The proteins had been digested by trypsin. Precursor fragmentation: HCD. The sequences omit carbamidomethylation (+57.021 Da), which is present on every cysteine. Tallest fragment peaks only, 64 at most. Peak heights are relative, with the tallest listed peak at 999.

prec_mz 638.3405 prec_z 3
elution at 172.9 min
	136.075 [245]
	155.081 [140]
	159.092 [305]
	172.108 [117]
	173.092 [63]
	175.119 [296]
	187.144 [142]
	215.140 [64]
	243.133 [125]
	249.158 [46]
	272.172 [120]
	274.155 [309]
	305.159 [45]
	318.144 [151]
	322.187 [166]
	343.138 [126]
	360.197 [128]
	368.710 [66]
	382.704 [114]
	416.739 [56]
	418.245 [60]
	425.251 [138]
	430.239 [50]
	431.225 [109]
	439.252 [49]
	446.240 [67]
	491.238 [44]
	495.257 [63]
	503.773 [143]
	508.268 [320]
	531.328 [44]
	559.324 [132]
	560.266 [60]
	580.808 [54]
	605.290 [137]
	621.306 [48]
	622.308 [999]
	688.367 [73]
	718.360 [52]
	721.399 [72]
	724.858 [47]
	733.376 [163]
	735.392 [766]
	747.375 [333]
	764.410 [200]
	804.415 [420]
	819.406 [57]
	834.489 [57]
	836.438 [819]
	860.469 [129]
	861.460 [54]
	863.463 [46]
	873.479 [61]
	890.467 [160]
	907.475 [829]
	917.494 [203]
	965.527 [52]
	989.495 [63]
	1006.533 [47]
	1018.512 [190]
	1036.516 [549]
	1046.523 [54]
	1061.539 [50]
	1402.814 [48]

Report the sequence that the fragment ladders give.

Precursor (3+) at m/z 638.3405: neutral mass 1912.000 Da.

Beginning at water plus a proton (19.018), read the y ions from the C-terminus:
y1 175.119: +156.101 = R
y2 322.187: +147.068 = F
y3 508.268: +186.081 = W
y4 622.308: +114.040 = N
y5 735.392: +113.084 = L/I
y6 836.438: +101.046 = T
y7 907.475: +71.037 = A
y8 1036.516: +129.041 = E
MH+ - last y ion: 876.49 = a gap, left open

b ions read from the N-terminal end; the starting point is a proton (1.007):
b1 172.108: +171.101 = K with the terminal +43.01
b 764.410: +592.302 = a gap, left open
b 1006.533: +242.123 = a gap consistent with E + L/I, or K + N

Across the two ladders, b 764.410 to the complement of y 1036.516: 113.09 = L/I

Reading, N- to C-terminus: (carb)-K[592.302 Da]LEATLNWFR (unresolved stretches are given as masses). L is written for L/I.

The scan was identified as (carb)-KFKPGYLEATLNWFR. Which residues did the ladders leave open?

592.302: FKPGY, 592.301 by calculation
Whole peptide: calculated 1912.000 Da, measured 1912.000.

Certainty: confident, 99%
Matched peaks:
ion	m/z
y1	175.119
y2	322.187
y3	508.268
y4	622.308
y5	735.392
y6	836.438
y7	907.475
y8	1036.516
b1	172.108
b6	764.410
b6(2+)	382.704
b7(2+)	439.252
b8	1006.533
b8(2+)	503.773
y2-NH3	305.159
y3-NH3	491.238
y4-NH3	605.290
y5-NH3	718.360
y6-NH3	819.406
y8-H2O	1018.512
y12-H2O(2+)	724.858
b3-NH3	430.239
b6-NH3	747.375
b7-NH3	860.469
b8-NH3	989.495
b8-NH3(2+)	495.257
b10-H2O(2+)	580.808
int. PG	155.081
int. AT	173.092
int. TL-CO	187.144
int. TL	215.140
int. LE	243.133
int. PGY	318.144
int. PGYL	431.225
int. KPGY	446.240
imm Y	136.075
imm W	159.092